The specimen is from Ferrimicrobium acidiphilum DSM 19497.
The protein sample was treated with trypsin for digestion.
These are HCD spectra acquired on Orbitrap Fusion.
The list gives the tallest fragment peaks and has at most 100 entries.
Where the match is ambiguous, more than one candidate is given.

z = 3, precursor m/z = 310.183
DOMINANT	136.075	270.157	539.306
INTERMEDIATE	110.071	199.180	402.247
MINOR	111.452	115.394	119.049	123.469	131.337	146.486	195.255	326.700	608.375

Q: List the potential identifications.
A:
#1 YLLHNLR - 0.99

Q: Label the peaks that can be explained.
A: 110.071 (imm. H), 136.075 (imm. Y), 270.157 (y4 2+), 326.700 (y5 2+), 402.247 (y3), 539.306 (y4)

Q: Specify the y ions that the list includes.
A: y3, y4 and y5.

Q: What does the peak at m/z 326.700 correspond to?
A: m/z 326.700 corresponds to y5 2+, i.e. the last 5 residues (LHNLR), charge 2+.

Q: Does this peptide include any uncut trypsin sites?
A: Missed sites: 0.

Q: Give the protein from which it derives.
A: Hypoxanthine phosphoribosyltransferase (hpt, A0A0D8FUN1), residues 114 to 120.